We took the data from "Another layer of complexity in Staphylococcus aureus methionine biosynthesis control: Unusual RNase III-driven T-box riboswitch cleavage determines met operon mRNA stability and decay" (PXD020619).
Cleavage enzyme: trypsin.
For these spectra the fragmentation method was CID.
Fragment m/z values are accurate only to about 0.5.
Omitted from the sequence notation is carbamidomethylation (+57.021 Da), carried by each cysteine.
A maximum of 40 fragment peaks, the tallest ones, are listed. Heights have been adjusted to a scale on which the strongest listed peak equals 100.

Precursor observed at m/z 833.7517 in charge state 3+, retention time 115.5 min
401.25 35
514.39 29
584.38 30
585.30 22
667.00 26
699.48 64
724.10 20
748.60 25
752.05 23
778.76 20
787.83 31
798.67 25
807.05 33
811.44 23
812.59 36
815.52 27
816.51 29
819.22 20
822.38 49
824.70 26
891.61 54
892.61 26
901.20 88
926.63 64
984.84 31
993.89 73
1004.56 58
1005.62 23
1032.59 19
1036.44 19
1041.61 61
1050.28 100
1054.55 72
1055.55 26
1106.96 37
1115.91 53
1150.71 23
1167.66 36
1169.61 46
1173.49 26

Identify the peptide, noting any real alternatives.
EIVHNAGGLLYYDGANLNAIMDK(+8.01) [0.99]

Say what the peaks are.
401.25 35 y3
514.39 29 y4
584.38 30 b11++
585.30 22 none
667.00 26 y12++
699.48 64 y6
724.10 20 none
748.60 25 y13++
752.05 23 b14++
778.76 20 none
787.83 31 b15++
798.67 25 none
807.05 33 none
811.44 23 none
812.59 36 y7
815.52 27 none
816.51 29 none
819.22 20 none
822.38 49 none
824.70 26 none
891.61 54 b9
892.61 26 b9 13C
901.20 88 b17++
926.63 64 y8
984.84 31 none
993.89 73 b19++
1004.56 58 b10
1005.62 23 b10 13C
1032.59 19 none
1036.44 19 none
1041.61 61 none
1050.28 100 b20++
1054.55 72 y10
1055.55 26 y10 13C
1106.96 37 none
1115.91 53 b21++
1150.71 23 b11-NH3
1167.66 36 b11
1169.61 46 y11
1173.49 26 b22++

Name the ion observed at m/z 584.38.
The signal at m/z 584.38 is annotated b11++: the first 11 residues (EIVHNAGGLLY), charge 2+.

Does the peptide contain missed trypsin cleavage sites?
It has none.

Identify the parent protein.
Probable glycine dehydrogenase (decarboxylating) subunit 2 (gcvPB, A6QH79), residues 234 to 256.